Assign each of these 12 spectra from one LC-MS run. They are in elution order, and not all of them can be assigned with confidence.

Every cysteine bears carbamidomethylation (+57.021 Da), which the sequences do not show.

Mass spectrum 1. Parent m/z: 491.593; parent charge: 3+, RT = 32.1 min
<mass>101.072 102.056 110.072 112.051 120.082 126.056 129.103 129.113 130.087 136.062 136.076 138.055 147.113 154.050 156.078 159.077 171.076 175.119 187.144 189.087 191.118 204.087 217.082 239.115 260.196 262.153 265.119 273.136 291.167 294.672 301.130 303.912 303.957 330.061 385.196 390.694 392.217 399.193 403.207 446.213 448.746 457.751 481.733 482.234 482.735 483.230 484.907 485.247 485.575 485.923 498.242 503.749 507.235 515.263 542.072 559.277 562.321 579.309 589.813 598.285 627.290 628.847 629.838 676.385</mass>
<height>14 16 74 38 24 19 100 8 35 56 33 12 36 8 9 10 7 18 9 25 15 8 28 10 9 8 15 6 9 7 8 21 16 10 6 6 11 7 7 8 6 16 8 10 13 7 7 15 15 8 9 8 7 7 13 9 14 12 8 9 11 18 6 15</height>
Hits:
1. SEVKDTHSEVTLK (99%)
PTMs: none; Explained intensity: 44%; From protein: Inhibitor of nuclear factor kappa-B kinase-interacting protein (Ikbip, Q9DBZ1)
Peak labels: 102.06 is immonium E | 110.07 is immonium H | 129.10 is y1-H2O | 130.09 is y1-NH3 | 147.11 is y1 | 189.09 is a2 | 217.08 is b2 | 260.20 is y2 | 399.19 is b7²⁺ | 448.75 is y8-H2O²⁺ | 457.75 is y8²⁺ | 482.23 is internal-KDTH | 485.92 is parent-NH3³⁺ | 507.24 is b9²⁺ | 515.26 is y9²⁺ | 559.28 is b5 | 579.31 is y10²⁺ | 598.29 is b11-H2O²⁺ | 628.85 is y11²⁺ | 676.39 is y6

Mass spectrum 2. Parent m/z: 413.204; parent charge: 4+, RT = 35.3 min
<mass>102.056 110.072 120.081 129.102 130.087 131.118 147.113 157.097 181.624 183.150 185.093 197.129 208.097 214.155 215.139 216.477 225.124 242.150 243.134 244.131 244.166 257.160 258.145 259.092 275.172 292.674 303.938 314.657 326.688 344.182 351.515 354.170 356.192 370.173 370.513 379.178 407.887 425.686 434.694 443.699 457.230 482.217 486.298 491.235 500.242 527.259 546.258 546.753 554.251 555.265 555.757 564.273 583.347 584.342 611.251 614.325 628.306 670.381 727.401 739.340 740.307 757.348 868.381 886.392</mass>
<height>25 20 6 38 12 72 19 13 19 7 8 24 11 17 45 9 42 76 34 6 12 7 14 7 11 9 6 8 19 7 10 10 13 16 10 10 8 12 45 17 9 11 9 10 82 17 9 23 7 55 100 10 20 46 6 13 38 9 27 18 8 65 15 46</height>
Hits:
1. GEHLLHEPMEDSKK (90%)
PTMs: none; Explained intensity: 11%; From protein: Utrophin (Utrn, E9Q6R7)
Peak labels: 102.06 is immonium E | 110.07 is immonium H | 129.10 is y1-H2O | 130.09 is y1-NH3 | 147.11 is y1 | 181.62 is y3²⁺ | 344.18 is b6²⁺ | 457.23 is b8²⁺ | 482.22 is y8²⁺
Probably co-isolated: VGSPPLEK, charge 2, m/z 413.74; its peaks: 157.10 is b2 | 244.13 is b3 | 583.35 is y5 | 670.38 is y6 | 727.40 is y7

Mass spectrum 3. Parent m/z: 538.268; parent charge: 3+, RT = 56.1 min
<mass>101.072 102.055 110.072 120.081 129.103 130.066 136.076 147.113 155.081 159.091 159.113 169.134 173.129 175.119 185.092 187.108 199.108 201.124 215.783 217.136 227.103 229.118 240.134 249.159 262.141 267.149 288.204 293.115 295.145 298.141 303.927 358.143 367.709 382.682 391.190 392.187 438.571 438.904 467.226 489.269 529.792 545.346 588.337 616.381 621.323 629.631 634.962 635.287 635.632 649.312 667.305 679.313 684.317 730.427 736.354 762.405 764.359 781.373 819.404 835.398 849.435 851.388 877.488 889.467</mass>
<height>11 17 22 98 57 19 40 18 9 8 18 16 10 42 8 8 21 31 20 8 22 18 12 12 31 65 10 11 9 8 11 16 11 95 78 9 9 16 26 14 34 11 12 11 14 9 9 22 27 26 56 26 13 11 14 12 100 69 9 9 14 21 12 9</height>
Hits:
1. VEKYEISPEAYER (99%)
PTMs: none; Explained intensity: 32%; From protein: Tubulin-folding cofactor B (Tbcb, Q9D1E6)
Peak labels: 102.06 is immonium E | 136.08 is immonium Y | 175.12 is y1 | 201.12 is a2 | 229.12 is b2 | 298.14 is internal-PEA | 382.68 is y6²⁺ | 467.23 is y3 | 667.31 is y5 | 762.41 is b6 | 764.36 is y6 | 849.44 is b7 | 851.39 is y7

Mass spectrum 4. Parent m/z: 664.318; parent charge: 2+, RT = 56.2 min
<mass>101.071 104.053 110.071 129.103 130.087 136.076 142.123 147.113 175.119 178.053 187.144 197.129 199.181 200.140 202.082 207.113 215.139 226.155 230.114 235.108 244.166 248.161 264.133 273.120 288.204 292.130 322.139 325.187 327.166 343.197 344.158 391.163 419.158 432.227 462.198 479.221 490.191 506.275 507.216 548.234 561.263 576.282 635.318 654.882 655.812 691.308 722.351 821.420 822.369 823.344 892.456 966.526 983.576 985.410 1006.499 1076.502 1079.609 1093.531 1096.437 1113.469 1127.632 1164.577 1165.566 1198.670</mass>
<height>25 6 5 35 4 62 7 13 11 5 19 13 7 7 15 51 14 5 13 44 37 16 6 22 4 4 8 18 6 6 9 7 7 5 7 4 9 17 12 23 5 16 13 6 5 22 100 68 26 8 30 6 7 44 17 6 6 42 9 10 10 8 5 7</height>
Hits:
1. YASNAVSESMIR (99%)
PTMs: none; Explained intensity: 56%
Peak labels: 104.05 is immonium M | 136.08 is immonium Y | 175.12 is y1 | 202.08 is internal-SN | 207.11 is a2 | 235.11 is b2 | 273.12 is internal-ASN | 288.20 is y2 | 322.14 is b3 | 344.16 is internal-ASNA | 419.16 is b4-NH3 | 490.19 is b5-NH3 | 506.28 is y4 | 507.22 is b5 | 635.32 is y5 | 655.81 is parent-NH3²⁺ | 722.35 is y6 | 821.42 is y7 | 822.37 is b8 | 892.46 is y8 | 1006.50 is y9 | 1076.50 is y10-NH3 | 1093.53 is y10 | 1164.58 is y11
Probably co-isolated: LTQYMDGSGMPK, charge 2, m/z 664.31; its peaks: 147.11 is y1 | 215.14 is b2 | 244.17 is y2 | 343.20 is b3 | 432.23 is y4 | 576.28 is y6 | 691.31 is y7 | 985.41 is y9 | 1113.47 is y10

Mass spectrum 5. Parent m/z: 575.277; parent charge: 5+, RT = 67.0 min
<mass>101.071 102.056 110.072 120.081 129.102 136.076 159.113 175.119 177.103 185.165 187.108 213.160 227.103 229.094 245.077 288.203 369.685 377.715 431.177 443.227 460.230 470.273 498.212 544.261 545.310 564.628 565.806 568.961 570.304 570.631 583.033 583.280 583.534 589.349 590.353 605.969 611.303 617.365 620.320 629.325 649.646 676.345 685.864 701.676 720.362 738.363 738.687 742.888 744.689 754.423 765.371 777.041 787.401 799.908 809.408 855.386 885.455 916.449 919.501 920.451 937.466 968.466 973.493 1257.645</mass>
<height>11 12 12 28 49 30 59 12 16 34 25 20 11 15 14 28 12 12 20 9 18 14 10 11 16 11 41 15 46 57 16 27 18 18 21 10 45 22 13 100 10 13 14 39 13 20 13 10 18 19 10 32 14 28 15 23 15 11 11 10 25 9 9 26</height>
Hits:
1. SVEDLPEGVDPSRKEEHLSTEDFTR (90%)
PTMs: none; Explained intensity: 27%; From protein: Villin-1 (Vil1, Q62468)
Peak labels: 102.06 is immonium E | 110.07 is immonium H | 120.08 is immonium F | 159.11 is a2 | 175.12 is y1 | 187.11 is b2 | 431.18 is b4 | 544.26 is b5 | 611.30 is y15³⁺ | 649.65 is y16³⁺ | 701.68 is y18³⁺ | 744.69 is y19³⁺ | 777.04 is y20³⁺ | 855.39 is y7 | 916.45 is y15²⁺ | 968.47 is y8

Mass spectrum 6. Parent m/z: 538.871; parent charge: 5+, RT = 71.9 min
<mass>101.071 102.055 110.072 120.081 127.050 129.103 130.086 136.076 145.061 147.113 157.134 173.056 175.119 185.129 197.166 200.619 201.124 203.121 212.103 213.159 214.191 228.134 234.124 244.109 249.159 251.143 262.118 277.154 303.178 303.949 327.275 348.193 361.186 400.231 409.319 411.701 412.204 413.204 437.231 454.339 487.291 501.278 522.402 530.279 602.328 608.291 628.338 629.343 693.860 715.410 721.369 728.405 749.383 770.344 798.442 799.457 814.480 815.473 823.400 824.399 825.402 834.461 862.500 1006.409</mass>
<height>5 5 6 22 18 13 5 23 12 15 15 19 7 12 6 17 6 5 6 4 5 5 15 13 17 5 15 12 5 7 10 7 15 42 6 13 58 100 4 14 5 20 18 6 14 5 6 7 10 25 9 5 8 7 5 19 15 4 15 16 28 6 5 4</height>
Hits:
1. LAADNSKDPYDPHKVYEFVTPGAR (60%)
2. none of these (40%)
Peak labels: 102.06 is immonium E | 110.07 is immonium H | 120.08 is immonium F | 136.08 is immonium Y | 157.13 is a2 | 175.12 is y1 | 185.13 is b2 | 200.62 is y4²⁺ | 251.14 is y5²⁺ | 303.18 is y3 | 348.19 is internal-FVT | 400.23 is y4 | 501.28 is y5 | 693.86 is y12-NH3²⁺

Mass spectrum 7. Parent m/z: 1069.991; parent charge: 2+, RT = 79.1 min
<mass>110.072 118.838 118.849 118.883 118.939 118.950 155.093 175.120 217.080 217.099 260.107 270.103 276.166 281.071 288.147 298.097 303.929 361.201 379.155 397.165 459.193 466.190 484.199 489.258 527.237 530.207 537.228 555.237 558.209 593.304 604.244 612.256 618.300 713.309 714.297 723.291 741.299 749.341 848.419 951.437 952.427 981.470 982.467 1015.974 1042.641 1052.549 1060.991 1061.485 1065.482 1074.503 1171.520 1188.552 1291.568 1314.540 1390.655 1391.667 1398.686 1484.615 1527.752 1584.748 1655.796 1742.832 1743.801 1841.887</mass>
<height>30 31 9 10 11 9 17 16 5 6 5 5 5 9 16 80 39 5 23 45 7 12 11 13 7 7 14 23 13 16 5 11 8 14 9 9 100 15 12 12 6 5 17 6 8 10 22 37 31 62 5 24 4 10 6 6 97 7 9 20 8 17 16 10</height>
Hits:
1. HCVSAGEPINPEVMEQWR (99%)
PTMs: only the fixed ones; Explained intensity: 72%; From protein: Acyl-coenzyme A synthetase ACSM3, mitochondrial (Acsm3, Q3UNX5)
Peak labels: 110.07 is immonium H | 175.12 is y1 | 260.11 is internal-CV | 270.10 is a2 | 298.10 is b2 | 361.20 is y2 | 379.16 is b3-H2O | 397.17 is b3 | 466.19 is b4-H2O | 484.20 is b4 | 489.26 is y3 | 527.24 is a5 | 537.23 is b5-H2O | 555.24 is b5 | 612.26 is b6 | 618.30 is y4 | 713.31 is a7 | 723.29 is b7-H2O | 741.30 is b7 | 749.34 is y5 | 848.42 is y6 | 951.44 is b9 | 1060.99 is parent-H2O²⁺ | 1061.49 is parent-NH3²⁺ | 1065.48 is b10 | 1074.50 is y8 | 1171.52 is y9-NH3 | 1188.55 is y9 | 1291.57 is b12 | 1390.66 is b13 | 1391.67 is b13 iso1 | 1398.69 is y11 | 1584.75 is y13 | 1655.80 is y14 | 1742.83 is y15 | 1841.89 is y16

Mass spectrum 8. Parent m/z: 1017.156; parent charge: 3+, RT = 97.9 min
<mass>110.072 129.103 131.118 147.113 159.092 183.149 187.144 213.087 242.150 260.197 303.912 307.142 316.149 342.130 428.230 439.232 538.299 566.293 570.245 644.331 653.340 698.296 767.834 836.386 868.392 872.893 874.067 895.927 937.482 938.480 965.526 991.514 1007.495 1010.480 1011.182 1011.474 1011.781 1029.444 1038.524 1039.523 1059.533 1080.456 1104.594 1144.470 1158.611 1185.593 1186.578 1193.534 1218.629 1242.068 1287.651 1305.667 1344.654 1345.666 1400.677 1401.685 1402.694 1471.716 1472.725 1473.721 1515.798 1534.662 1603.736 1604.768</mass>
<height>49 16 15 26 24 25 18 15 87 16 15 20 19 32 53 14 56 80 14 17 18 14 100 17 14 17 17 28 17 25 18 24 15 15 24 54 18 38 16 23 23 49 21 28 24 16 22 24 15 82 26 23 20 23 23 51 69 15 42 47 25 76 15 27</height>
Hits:
1. TLQKLDEYLNSPLPDEIDENSMEDIK (90%)
PTMs: none; Explained intensity: 33%; From protein: Chloride intracellular channel protein 4 (Clic4, Q9QYB1)
Peak labels: 129.10 is y1-H2O | 147.11 is y1 | 187.14 is a2 | 260.20 is y2 | 342.13 is internal-PDE | 570.25 is internal-PDEID | 644.33 is b11-H2O²⁺ | 653.34 is b11²⁺ | 767.83 is y13²⁺ | 836.39 is y7 | 872.89 is y15²⁺ | 991.51 is b8 | 1011.47 is parent-NH3³⁺ | 1080.46 is y9 | 1104.59 is b9 | 1193.53 is y10 | 1218.63 is b10 | 1287.65 is b11-H2O | 1305.67 is b11 | 1515.80 is b13 | 1534.66 is y13

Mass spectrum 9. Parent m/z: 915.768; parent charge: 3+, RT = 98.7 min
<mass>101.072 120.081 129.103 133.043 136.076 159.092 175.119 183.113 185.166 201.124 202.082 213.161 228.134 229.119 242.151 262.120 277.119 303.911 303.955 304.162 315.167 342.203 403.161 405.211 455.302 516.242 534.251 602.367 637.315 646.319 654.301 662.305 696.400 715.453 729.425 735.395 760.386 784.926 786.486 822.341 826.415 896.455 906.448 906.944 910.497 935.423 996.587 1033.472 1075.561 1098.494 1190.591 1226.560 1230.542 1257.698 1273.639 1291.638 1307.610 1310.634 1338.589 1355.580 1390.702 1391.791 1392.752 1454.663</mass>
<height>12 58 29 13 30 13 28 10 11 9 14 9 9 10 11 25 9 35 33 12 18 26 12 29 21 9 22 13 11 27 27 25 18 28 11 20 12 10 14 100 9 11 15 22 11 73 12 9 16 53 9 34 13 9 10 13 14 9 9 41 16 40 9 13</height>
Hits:
1. KVQVFLAECDTVEQYICQETER (99%)
PTMs: only the fixed ones; Explained intensity: 62%; From protein: BAG family molecular chaperone regulator 1 (Bag1, Q60739)
Peak labels: 101.07 is immonium Q | 120.08 is immonium F | 133.04 is immonium C(cam) | 136.08 is immonium Y | 175.12 is y1 | 183.11 is internal-TV-H2O | 201.12 is internal-TV | 228.13 is internal-VQ | 229.12 is internal-VE | 304.16 is y2 | 403.16 is y6-NH3²⁺ | 405.21 is y3 | 455.30 is b4 | 516.24 is y4-H2O | 534.25 is y4 | 602.37 is b5 | 637.32 is b11-H2O²⁺ | 646.32 is b11²⁺ | 662.31 is y5 | 715.45 is b6 | 760.39 is b13²⁺ | 786.49 is b7 | 822.34 is y6 | 935.42 is y7 | 1075.56 is b9 | 1098.49 is y8 | 1190.59 is b10 | 1226.56 is y9 | 1273.64 is b11-H2O | 1291.64 is b11 | 1338.59 is y10-NH3 | 1355.58 is y10 | 1390.70 is b12 | 1454.66 is y11

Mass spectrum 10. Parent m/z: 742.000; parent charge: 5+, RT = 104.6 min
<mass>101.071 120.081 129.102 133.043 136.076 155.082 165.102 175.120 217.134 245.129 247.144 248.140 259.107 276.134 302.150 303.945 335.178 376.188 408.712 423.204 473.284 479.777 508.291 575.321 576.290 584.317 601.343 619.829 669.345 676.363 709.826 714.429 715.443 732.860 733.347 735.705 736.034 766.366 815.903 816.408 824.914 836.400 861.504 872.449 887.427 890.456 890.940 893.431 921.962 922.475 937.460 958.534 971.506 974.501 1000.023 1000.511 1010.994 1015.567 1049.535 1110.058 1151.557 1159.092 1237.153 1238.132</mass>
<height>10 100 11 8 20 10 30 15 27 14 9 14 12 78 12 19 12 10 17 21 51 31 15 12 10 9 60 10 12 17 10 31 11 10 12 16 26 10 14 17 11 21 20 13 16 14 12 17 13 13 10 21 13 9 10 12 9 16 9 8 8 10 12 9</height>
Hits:
1. FQFVEVPGNHYIHMNKPQVVAGVVGPFLQGLQR (90%)
PTMs: none; Explained intensity: 57%; From protein: Serine hydrolase-like protein (Serhl, Q9EPB5)
Peak labels: 101.07 is immonium Q | 120.08 is immonium F | 136.08 is immonium Y | 155.08 is internal-PG | 175.12 is y1 | 217.13 is internal-PF-CO | 245.13 is internal-PF | 247.14 is internal-FV | 248.14 is a2 | 259.11 is b2-NH3 | 276.13 is b2 | 302.15 is internal-GPF | 376.19 is internal-FVE | 423.20 is b3 | 473.28 is y4 | 479.78 is y8²⁺ | 508.29 is y9²⁺ | 584.32 is y5-NH3 | 601.34 is y5 | 714.43 is y6 | 733.35 is b6-NH3 | 861.50 is y7 | 887.43 is b8-NH3 | 958.53 is y8 | 1010.99 is b17-H2O²⁺ | 1015.57 is y9 | 1238.13 is b22-H2O²⁺

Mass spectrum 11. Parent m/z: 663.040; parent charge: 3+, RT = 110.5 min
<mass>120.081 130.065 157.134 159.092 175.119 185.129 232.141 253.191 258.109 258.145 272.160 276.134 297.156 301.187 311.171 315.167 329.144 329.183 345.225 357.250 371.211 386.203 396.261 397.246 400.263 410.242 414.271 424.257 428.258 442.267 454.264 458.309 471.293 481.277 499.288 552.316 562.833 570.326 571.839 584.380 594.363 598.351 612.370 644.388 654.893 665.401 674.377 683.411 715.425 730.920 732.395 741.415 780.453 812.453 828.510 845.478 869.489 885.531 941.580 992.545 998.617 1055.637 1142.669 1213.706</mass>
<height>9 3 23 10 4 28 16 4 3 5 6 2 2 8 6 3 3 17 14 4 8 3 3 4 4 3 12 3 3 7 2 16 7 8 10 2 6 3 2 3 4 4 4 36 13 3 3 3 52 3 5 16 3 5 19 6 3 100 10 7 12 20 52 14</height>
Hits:
1. AGEAVVLFQMPVSELLKR (90%)
PTMs: none; Explained intensity: 7%; From protein: Beta-mannosidase (Manba, Q8K2I4)
Peak labels: 120.08 is immonium F | 175.12 is y1 | 258.11 is b3 | 329.14 is b4 | 471.29 is y8²⁺ | 674.38 is y11²⁺ | 730.92 is y12²⁺ | 780.45 is y13²⁺ | 941.58 is y8
Probably co-isolated: IASGLGLAWIIGR, charge 2, m/z 663.90; its peaks: 185.13 is b2 | 232.14 is y2 | 272.16 is b3 | 329.18 is b4 | 345.23 is y3 | 442.27 is b5 | 458.31 is y4 | 499.29 is b6 | 612.37 is b7 | 644.39 is y5 | 683.41 is b8 | 715.43 is y6 | 828.51 is y7 | 869.49 is b9 | 885.53 is y8 | 998.62 is y9 | 1055.64 is y10 | 1142.67 is y11 | 1213.71 is y12

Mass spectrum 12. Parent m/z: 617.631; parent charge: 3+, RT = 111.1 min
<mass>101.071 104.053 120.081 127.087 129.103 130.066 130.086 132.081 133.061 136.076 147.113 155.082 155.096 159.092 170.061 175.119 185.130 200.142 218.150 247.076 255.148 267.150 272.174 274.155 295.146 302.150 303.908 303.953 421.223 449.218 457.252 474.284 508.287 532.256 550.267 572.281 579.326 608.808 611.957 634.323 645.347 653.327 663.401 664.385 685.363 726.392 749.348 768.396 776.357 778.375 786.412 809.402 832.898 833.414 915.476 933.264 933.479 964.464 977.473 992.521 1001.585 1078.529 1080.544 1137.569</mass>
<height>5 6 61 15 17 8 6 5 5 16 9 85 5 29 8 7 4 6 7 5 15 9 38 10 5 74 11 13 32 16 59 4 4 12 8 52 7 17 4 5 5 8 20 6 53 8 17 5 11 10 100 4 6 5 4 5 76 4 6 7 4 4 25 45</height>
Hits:
1. WLDMLNNWDKWMAK (90%)
PTMs: none; Explained intensity: 13%; From protein: TBC1 domain family member 10A (Tbc1d10a, P58802)
Peak labels: 104.05 is immonium M | 129.10 is y1-H2O | 130.09 is y1-NH3 | 147.11 is y1 | 159.09 is immonium W | 218.15 is y2 | 272.17 is a2 | 611.96 is parent-NH3³⁺ | 653.33 is y10²⁺ | 776.36 is y12²⁺ | 832.90 is y13²⁺ | 964.46 is y7 | 1078.53 is y8

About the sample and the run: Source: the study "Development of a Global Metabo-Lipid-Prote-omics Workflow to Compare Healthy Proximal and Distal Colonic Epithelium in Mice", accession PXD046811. Sample organism: Mus musculus. Conditions of this sample: genotype: wild type; health: healthy. The peptides result from digestion with trypsin. Note that the data were acquired on Q Exactive HF-X with HCD fragmentation.